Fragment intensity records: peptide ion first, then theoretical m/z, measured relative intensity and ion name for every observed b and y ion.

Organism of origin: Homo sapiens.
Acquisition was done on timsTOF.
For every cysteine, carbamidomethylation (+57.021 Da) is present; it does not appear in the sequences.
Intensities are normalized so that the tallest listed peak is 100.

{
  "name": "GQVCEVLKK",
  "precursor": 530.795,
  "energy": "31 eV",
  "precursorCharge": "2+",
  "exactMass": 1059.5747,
  "peaks": [[275.208, 81, "y2"], [285.156, 48, "b3"], [388.292, 43, "y3"], [445.186, 59, "b4"], [487.360, 34, "y4"], [574.229, 21, "b5"], [616.403, 19, "y5"], [776.433, 100, "y6"], [786.381, 25, "b7"], [875.502, 77, "y7"]]
}

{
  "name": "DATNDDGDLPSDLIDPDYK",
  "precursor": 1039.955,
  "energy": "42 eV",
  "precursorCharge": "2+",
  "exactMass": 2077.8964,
  "peaks": [[517.189, 100, "b5"], [522.256, 99, "y4"], [750.367, 39, "y6"], [804.264, 67, "b8"], [1162.563, 81, "y10"], [1275.647, 81, "y11"]]
}

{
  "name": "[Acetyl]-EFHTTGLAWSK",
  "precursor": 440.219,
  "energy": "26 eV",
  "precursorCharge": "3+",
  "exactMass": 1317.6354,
  "peaks": [[234.145, 39, "y2"], [246.134, 51, "y4++"], [279.121, 43, "b4++"], [420.224, 68, "y3"], [456.188, 36, "b3"], [491.261, 100, "y4"], [500.764, 39, "y9++"], [557.235, 14, "b4"], [574.298, 54, "y10++"], [604.345, 35, "y5"], [658.283, 15, "b5"], [661.367, 34, "y6"], [715.305, 14, "b6"], [762.414, 19, "y7"], [828.389, 35, "b7"], [899.426, 20, "b8"]]
}

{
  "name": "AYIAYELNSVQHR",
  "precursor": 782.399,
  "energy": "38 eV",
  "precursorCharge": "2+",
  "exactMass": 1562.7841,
  "peaks": [[235.108, 56, "b2"], [312.178, 53, "y2"], [348.192, 68, "b3"], [419.229, 37, "b4"], [440.236, 35, "y3"], [539.305, 44, "y4"], [582.292, 59, "b5"], [626.337, 65, "y5"], [711.335, 100, "b6"], [740.380, 89, "y6"], [853.464, 33, "y7"], [982.506, 69, "y8"], [1145.570, 33, "y9"], [1216.607, 47, "y10"], [1329.691, 28, "y11"], [1389.680, 32, "b12"]]
}

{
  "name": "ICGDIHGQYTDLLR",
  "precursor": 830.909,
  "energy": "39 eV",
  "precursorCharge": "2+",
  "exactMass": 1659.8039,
  "peaks": [[274.122, 97, "b2"], [288.203, 70, "y2"], [331.143, 57, "b3"], [401.287, 32, "y3"], [446.170, 43, "b4"], [559.254, 32, "b5"], [617.362, 87, "y5"], [696.313, 51, "b6"], [753.335, 51, "b7"], [780.425, 29, "y6"], [881.393, 53, "b8"], [965.505, 66, "y8"], [1102.564, 100, "y9"], [1215.648, 30, "y10"], [1260.531, 23, "b11"], [1330.675, 41, "y11"]]
}

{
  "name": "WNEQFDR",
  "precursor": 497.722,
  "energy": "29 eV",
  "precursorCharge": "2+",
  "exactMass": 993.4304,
  "peaks": [[301.130, 21, "b2"], [430.172, 11, "b3"], [437.214, 36, "y3"], [558.231, 20, "b4"], [565.273, 29, "y4"], [694.315, 100, "y5"], [705.299, 12, "b5"], [808.358, 50, "y6"], [820.326, 17, "b6"]]
}

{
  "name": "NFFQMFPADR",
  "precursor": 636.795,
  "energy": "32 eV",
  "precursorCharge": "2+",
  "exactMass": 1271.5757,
  "peaks": [[262.119, 43, "b2"], [361.183, 33, "y3"], [409.187, 33, "b3"], [458.236, 100, "y4"], [537.246, 46, "b4"], [605.304, 49, "y5"], [668.286, 32, "b5"], [736.345, 51, "y6"], [815.354, 21, "b6"], [864.403, 36, "y7"], [1011.472, 59, "y8"]]
}

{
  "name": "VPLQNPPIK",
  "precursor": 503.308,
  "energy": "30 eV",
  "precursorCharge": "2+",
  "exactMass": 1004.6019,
  "peaks": [[357.250, 63, "y3"], [438.271, 30, "b4"], [454.302, 100, "y4"], [552.314, 17, "b5"], [568.345, 17, "y5"], [649.367, 12, "b6"], [696.404, 72, "y6"], [809.488, 40, "y7"], [859.504, 15, "b8"], [906.541, 13, "y8"]]
}

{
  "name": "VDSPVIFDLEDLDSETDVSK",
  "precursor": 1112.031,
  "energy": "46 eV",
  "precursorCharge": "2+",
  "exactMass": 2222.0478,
  "peaks": [[399.187, 41, "b4"], [448.240, 59, "y4"], [498.256, 66, "b5"], [549.288, 55, "y5"], [611.340, 100, "b6"], [678.330, 34, "y6"], [758.408, 31, "b7"], [765.362, 46, "y7"], [873.435, 50, "b8"], [880.389, 66, "y8"], [986.519, 37, "b9"], [993.474, 27, "y9"], [1108.500, 22, "y10"], [1115.562, 60, "b10"], [1237.543, 37, "y11"], [1343.673, 24, "b12"], [1350.627, 60, "y12"], [1465.654, 24, "y13"], [1612.722, 31, "y14"]]
}

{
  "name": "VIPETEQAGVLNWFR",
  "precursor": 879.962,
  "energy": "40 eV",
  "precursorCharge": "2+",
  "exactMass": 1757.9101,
  "peaks": [[213.160, 47, "b2"], [322.187, 35, "y2"], [508.267, 18, "y3"], [540.303, 55, "b5"], [622.310, 100, "y4"], [669.345, 43, "b6"], [735.394, 60, "y5"], [797.404, 35, "b7"], [834.462, 42, "y6"], [868.441, 78, "b8"], [891.484, 78, "y7"], [925.463, 13, "b9"], [962.521, 45, "y8"], [1024.531, 20, "b10"], [1090.579, 24, "y9"], [1137.615, 49, "b11"], [1219.622, 18, "y10"], [1320.670, 76, "y11"], [1449.712, 19, "y12"], [1546.765, 37, "y13"]]
}

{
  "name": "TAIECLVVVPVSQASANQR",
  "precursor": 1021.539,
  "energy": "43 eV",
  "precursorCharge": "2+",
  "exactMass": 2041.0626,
  "peaks": [[286.176, 45, "b3"], [303.178, 61, "y2"], [417.220, 48, "y3"], [575.249, 41, "b5"], [646.327, 33, "y6"], [688.333, 55, "b6"], [787.402, 50, "b7"], [861.417, 29, "y8"], [886.470, 18, "b8"], [985.539, 100, "b9"], [1057.538, 24, "y10"], [1082.591, 35, "b10"], [1156.607, 56, "y11"], [1181.660, 28, "b11"], [1255.675, 26, "y12"], [1354.744, 15, "y13"]]
}

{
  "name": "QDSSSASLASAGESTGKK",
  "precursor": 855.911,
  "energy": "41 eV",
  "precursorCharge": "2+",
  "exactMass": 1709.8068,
  "peaks": [[332.229, 99, "y3"], [433.277, 74, "y4"], [706.373, 37, "y7"], [777.410, 100, "y8"], [847.379, 45, "b9"], [935.479, 27, "y10"], [1005.448, 38, "b11"], [1048.563, 35, "y11"], [1135.595, 22, "y12"]]
}